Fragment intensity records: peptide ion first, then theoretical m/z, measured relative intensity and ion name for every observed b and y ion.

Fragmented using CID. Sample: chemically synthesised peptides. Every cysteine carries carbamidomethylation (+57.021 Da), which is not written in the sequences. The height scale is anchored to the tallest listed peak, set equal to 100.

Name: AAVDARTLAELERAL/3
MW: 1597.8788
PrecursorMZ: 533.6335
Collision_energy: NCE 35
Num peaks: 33
203.139 1 y2
242.150 5 b3
244.645 2 y4++
301.187 7 y5++
343.185 3 b7++
357.177 4 b4
359.240 10 y3
365.708 4 y6++
399.727 14 b8++
401.227 12 y7++
428.214 4 b5
435.246 10 b9++
457.769 10 y8++
488.283 39 y4
499.767 21 b10++
508.293 12 y9++
556.309 21 b11++
584.315 5 b6
586.343 7 y10++
601.367 24 y5
620.830 8 b12++
621.862 21 y11++
679.375 75 y12++
685.363 26 b7
698.881 17 b13++
728.910 100 y13++
730.409 49 y6
734.399 51 b14++
764.428 5 y14++
798.447 9 b8
801.446 16 y7
869.484 7 b9
998.527 6 b10

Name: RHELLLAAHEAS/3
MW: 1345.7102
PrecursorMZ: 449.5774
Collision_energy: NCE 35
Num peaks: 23
147.587 1 b2++
177.087 2 y2
212.109 3 b3++
268.651 32 b4++
293.135 8 y6++
294.167 5 b2
325.193 77 b5++
349.677 46 y7++
381.735 100 b6++
406.219 21 y8++
417.253 59 b7++
423.210 11 b3
443.188 8 y4
514.226 36 y5
521.301 9 b9++
536.294 52 b4
585.263 95 y6
585.823 36 b10++
621.341 61 b11++
649.378 73 b5
698.347 49 y7
762.462 8 b6
811.431 8 y8

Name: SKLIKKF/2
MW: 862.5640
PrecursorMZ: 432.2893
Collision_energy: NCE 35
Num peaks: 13
166.086 45 y1
216.134 19 b2
285.702 6 b5++
294.181 38 y2
329.218 8 b3
349.750 100 b6++
388.773 40 y6++
422.276 9 y3
442.302 23 b4
535.360 17 y4
570.397 25 b5
648.444 49 y5
698.492 51 b6

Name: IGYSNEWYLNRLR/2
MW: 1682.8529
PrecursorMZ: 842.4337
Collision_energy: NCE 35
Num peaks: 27
288.203 15 y2
334.176 4 b3
417.751 4 y6++
421.208 2 b4
444.304 8 y3
510.791 81 y7++
535.251 6 b5
558.347 17 y4
575.312 15 y8++
632.333 10 y9++
664.294 25 b6
671.431 35 y5
675.849 25 y10++
698.836 8 b11++
755.378 6 b12++
757.381 52 y11++
785.892 29 y12++
834.494 100 y6
850.373 6 b7
1013.436 8 b8
1020.574 58 y7
1126.520 4 b9
1149.616 4 y8
1240.563 6 b10
1263.659 2 y9
1396.664 38 b11
1509.749 42 b12

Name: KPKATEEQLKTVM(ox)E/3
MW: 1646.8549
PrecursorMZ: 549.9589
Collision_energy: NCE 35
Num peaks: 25
226.155 4 b2
295.096 8 y2
328.192 1 b6++
368.699 3 y6++
392.714 5 b7++
394.164 1 y3
432.728 3 y7++
456.743 18 b8++
495.212 18 y4
497.250 4 y8++
513.285 16 b9++
526.335 4 b5
577.332 9 b10++
612.295 1 y10++
623.307 18 y5
627.856 4 b11++
655.377 6 b6
677.390 35 b12++
711.861 3 y12++
736.391 17 y6
750.908 100 b13++
760.387 25 y13++
784.420 4 b7
864.450 4 y7
912.479 2 b8

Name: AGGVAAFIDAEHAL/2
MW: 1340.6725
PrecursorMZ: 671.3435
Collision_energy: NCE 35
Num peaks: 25
203.139 1 y2
285.156 16 b4
340.198 14 y3
356.193 21 b5
427.230 36 b6
458.232 2 y8++
469.241 9 y4
529.269 5 y10++
540.278 29 y5
570.278 23 b12++
574.298 39 b7
578.803 3 y11++
605.796 50 b13++
607.314 5 y12++
655.305 58 y6
687.382 25 b8
768.389 72 y7
802.409 21 b9
873.446 9 b10
915.457 100 y8
986.494 64 y9
1002.489 15 b11
1057.531 72 y10
1139.548 6 b12
1210.585 2 b13

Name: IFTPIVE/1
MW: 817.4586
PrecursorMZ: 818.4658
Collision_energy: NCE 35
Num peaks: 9
247.129 5 y2
360.213 1 y3
362.207 4 b3
457.266 91 y4
459.260 4 b4
558.313 30 y5
572.344 17 b5
671.413 69 b6
705.382 100 y6

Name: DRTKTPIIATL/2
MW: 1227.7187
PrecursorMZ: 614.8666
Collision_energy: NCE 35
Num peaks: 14
233.150 15 y2
350.193 100 b6++
428.779 3 y8++
463.277 6 b8++
498.795 8 b9++
501.278 3 b4
549.319 7 b10++
557.353 7 y10++
602.326 4 b5
627.408 1 y6
728.455 3 y7
812.462 4 b7
925.547 4 b8
996.584 2 b9

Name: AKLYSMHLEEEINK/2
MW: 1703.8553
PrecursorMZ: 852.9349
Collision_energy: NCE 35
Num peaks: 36
261.156 9 y2
313.223 8 b3
374.240 13 y3
416.213 7 b7++
437.729 1 y7++
472.755 2 b8++
476.287 14 b4
503.282 23 y4
506.259 4 y8++
537.276 1 b9++
563.319 5 b5
571.779 2 y9++
601.797 5 b10++
615.295 11 y10++
632.325 25 y5
666.319 21 b11++
694.359 19 b6
696.827 26 y11++
722.861 14 b12++
753.369 100 y12++
761.368 37 y6
779.882 47 b13++
817.416 20 y13++
831.418 31 b7
874.452 38 y7
944.502 35 b8
1011.511 71 y8
1073.545 31 b9
1142.551 31 y9
1202.587 38 b10
1229.583 70 y10
1331.630 37 b11
1392.646 45 y11
1444.714 53 b12
1505.730 16 y12
1558.757 12 b13

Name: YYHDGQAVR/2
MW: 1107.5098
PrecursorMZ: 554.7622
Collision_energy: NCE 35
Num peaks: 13
175.119 1 y1
327.134 3 b2
345.224 2 y3
382.654 2 b6++
391.699 100 y7++
464.193 15 b3
473.283 15 y4
530.305 18 y5
579.220 6 b4
645.331 31 y6
764.300 2 b6
782.390 22 y7
934.405 3 b8

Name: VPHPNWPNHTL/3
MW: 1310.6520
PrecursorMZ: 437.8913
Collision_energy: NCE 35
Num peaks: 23
132.102 7 y1
197.128 4 b2
216.124 1 b4++
233.150 7 y2
273.145 6 b5++
291.156 48 y5++
334.187 25 b3
366.185 76 b6++
370.208 4 y3
384.195 19 y6++
414.711 14 b7++
431.240 2 b4
484.251 13 y4
489.743 31 y8++
540.262 8 b9++
545.283 24 b5
558.273 9 y9++
581.304 100 y5
590.786 29 b10++
606.799 82 y10++
731.362 17 b6
767.383 4 y6
978.479 2 y8

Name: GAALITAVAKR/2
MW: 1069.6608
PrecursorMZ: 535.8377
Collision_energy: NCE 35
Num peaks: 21
175.119 5 y1
200.103 17 b3
303.214 4 y2
313.187 28 b4
323.206 3 y6++
374.251 12 y3
379.748 10 y7++
426.271 12 b5
436.290 23 y8++
471.808 28 y9++
473.319 18 y4
507.327 2 y10++
527.319 20 b6
544.357 25 y5
598.356 3 b7
645.404 100 y6
697.424 4 b8
758.488 57 y7
768.461 3 b9
871.572 6 y8
942.609 2 y9